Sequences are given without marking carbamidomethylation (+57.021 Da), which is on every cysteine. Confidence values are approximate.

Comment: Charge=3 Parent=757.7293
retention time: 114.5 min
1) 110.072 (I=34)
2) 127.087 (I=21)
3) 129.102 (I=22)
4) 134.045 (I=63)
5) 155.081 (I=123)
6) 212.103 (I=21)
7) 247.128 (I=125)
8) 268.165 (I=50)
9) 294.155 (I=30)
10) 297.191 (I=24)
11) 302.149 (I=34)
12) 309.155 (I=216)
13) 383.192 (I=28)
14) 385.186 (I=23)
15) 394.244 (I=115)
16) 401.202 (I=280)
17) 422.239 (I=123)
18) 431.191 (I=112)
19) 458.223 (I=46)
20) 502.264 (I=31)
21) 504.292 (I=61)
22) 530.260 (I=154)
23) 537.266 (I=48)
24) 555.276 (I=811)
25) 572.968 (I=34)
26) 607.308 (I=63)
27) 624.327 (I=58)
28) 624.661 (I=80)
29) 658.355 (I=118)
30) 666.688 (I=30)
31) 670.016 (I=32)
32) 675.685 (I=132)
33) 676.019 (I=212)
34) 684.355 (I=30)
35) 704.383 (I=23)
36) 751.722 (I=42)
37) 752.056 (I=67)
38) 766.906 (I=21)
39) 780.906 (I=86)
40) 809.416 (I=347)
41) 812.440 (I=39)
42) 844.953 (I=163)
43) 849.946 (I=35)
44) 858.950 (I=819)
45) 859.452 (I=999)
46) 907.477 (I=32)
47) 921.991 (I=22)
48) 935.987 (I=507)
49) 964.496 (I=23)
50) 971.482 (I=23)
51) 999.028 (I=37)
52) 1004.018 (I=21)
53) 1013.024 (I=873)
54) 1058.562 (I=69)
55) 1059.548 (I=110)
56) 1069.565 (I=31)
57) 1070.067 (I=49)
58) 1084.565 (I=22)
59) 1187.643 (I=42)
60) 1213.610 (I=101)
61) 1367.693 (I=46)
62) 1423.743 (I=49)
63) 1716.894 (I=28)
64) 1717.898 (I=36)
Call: PGFEVKPSELEPLHGVPGPGLD 0.99
Elemental formula: C104H159N25O32; Monoisotopic mass: 2270.1583 Da; Precursor error: +3.4 ppm; Cleavages seen: 16 of 21; Measured neutral mass: 2270.166 Da; Stretches of unproven order: P1-G2, P7-E9, P12-L13, P19-G20
Explained peaks:
m/z 110.072: H immonium
m/z 127.087: a2
m/z 134.045: y1
m/z 155.081: b2
m/z 212.103: int(GPG)
m/z 247.128: y2
m/z 268.165: int(PGL)
m/z 294.155: int(HGV)
m/z 302.149: b3
m/z 309.155: int(PGPG)
m/z 383.192: y4-H2O
m/z 401.202: y4
m/z 422.239: int(PGPGL)
m/z 431.191: b4
m/z 458.223: y5
m/z 502.264: a5
m/z 504.292: int(PLHGV)
m/z 530.260: b5
m/z 537.266: y6-H2O
m/z 555.276: y6
m/z 607.308: b11²⁺
m/z 658.355: b6
m/z 751.722: parent-H2O³⁺
m/z 752.056: parent-NH3³⁺
m/z 780.906: b14²⁺
m/z 809.416: b15²⁺
m/z 849.946: b16-H2O²⁺
m/z 858.950: b16²⁺
m/z 859.452: b16²⁺ isotope
m/z 907.477: b17²⁺
m/z 935.987: b18²⁺
m/z 971.482: b9
m/z 1004.018: b20-H2O²⁺
m/z 1013.024: b20²⁺
m/z 1058.562: y11
m/z 1069.565: b21²⁺
m/z 1070.067: b21²⁺ isotope
m/z 1084.565: b10
m/z 1213.610: b11
m/z 1423.743: b13
m/z 1716.894: b16
m/z 1717.898: b16 isotope

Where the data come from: Origin (species): Homo sapiens. Tandem mass spectra were obtained by HCD.